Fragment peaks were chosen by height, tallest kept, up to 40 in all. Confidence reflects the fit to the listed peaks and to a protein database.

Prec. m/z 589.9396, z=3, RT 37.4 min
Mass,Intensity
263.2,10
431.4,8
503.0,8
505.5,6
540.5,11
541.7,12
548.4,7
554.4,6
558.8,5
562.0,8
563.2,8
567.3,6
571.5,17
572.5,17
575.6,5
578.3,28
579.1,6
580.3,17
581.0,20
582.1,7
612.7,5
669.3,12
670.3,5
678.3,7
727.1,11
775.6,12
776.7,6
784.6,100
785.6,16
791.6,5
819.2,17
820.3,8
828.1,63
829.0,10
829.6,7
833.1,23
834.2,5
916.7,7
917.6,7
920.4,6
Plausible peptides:
1. LSDDNTIGQEEIQQR with a sodium ion in place of a proton (+21.982 Da) (unlocalised) (90%)
Protein: Spectrin alpha chain, non-erythrocytic 1 (Sptan1, P16546)
Location: 1830-1844
Species: Mus musculus
Precursor neutral mass: 1766.797 Da
Explained peaks: 784.6 (y13^2+), 828.1 (y14^2+), 669.3 (y11^2+ or b12^2+), 727.1 (y12^2+), 562.0 (y9^2+), 548.4 (b10^2+), 505.5 (y8^2+)

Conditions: The sample material stems from Mus musculus. Conditions of this sample: run type: fraction series; material: brain; extract: whole proteome, in-gel tryptic digest; fraction: 2. The digest was prepared with trypsin. MS instrument: LTQ Orbitrap | fragmentation: CID. Fragment m/z values are accurate only to about 0.5.